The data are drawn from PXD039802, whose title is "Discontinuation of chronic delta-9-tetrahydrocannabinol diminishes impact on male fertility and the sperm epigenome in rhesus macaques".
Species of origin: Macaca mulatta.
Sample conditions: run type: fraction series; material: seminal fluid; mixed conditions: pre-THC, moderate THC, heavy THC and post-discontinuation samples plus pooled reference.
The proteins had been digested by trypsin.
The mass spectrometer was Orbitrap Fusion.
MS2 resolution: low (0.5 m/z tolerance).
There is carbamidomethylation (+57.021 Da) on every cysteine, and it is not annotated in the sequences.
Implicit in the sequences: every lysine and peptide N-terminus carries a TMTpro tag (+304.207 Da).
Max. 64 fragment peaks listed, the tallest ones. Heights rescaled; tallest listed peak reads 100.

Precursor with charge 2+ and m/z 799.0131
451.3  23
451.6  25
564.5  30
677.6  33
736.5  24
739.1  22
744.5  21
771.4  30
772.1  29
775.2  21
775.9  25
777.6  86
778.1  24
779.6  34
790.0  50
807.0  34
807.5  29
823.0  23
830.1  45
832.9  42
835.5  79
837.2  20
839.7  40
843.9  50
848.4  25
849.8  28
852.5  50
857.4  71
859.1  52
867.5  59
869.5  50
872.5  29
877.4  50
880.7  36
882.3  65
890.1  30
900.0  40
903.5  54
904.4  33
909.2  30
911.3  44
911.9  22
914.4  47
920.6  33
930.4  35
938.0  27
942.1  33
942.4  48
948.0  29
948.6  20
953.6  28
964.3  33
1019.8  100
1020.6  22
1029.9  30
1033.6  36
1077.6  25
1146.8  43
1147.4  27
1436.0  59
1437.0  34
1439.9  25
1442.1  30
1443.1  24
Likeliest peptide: SSVGTALLLK
Est. probability: 90%
Other possibilities: nothing close
Calculated mass: 1596.0107 Da
Precursor mass error: +0.6 ppm
Bonds covered: 6 of 9
Precursor neutral mass: 1596.012 Da
Residues the ladder does not order: S1-V3, G4-T5
Peak assignments:
451.3  23 ?
451.6  25 y_1
564.5  30 y_2
677.6  33 y_3
736.5  24 b_5
739.1  22 ?
744.5  21 ?
771.4  30 ?
772.1  29 ?
775.2  21 ?
775.9  25 ?
777.6  86 ?
778.1  24 ?
779.6  34 ?
790.0  50 precursor-H2O²⁺
807.0  34 ?
807.5  29 b_6
823.0  23 ?
830.1  45 ?
832.9  42 ?
835.5  79 ?
837.2  20 ?
839.7  40 ?
843.9  50 ?
848.4  25 ?
849.8  28 ?
852.5  50 ?
857.4  71 ?
859.1  52 ?
867.5  59 ?
869.5  50 ?
872.5  29 ?
877.4  50 ?
880.7  36 ?
882.3  65 ?
890.1  30 ?
900.0  40 ?
903.5  54 ?
904.4  33 ?
909.2  30 ?
911.3  44 ?
911.9  22 ?
914.4  47 ?
920.6  33 b_7
930.4  35 ?
938.0  27 ?
942.1  33 ?
942.4  48 ?
948.0  29 ?
948.6  20 ?
953.6  28 ?
964.3  33 ?
1019.8  100 y_7
1020.6  22 ?
1029.9  30 ?
1033.6  36 b_8
1077.6  25 ?
1146.8  43 b_9
1147.4  27 ?
1436.0  59 ?
1437.0  34 ?
1439.9  25 ?
1442.1  30 ?
1443.1  24 ?